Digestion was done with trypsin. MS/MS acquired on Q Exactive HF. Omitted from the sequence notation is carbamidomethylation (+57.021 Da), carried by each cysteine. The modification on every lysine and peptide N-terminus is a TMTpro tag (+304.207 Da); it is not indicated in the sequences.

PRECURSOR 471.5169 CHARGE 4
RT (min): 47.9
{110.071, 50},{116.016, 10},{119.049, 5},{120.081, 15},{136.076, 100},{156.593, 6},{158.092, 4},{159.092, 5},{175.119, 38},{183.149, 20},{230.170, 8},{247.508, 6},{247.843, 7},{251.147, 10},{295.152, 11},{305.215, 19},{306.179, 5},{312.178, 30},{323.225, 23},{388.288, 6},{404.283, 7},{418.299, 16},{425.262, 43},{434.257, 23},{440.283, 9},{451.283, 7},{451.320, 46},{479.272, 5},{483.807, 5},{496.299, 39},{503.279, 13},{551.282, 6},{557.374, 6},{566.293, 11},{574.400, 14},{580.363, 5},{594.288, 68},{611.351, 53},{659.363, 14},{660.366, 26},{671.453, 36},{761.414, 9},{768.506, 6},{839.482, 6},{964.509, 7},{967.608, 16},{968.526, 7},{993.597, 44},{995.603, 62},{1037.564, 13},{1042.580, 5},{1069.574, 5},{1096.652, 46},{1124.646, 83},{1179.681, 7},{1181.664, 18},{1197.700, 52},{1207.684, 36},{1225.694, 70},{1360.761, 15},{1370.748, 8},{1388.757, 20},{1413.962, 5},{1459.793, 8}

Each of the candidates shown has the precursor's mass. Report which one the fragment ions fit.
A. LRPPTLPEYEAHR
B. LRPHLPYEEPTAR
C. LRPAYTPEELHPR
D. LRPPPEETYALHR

Candidate D.

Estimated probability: 99%
Interpreted peaks: 110.07 imm(H) | 136.08 imm(Y) | 156.59 y2^2 | 158.09 y1-NH3 | 175.12 y1 | 295.15 y2-NH3 | 305.22 whole tag | 312.18 y2 | 418.30 b1 | 425.26 y3 | 479.27 y4-NH3 | 496.30 y4 | 557.37 b2-NH3 | 574.40 b2 | 659.36 y5 | 671.45 b3 | 768.51 b4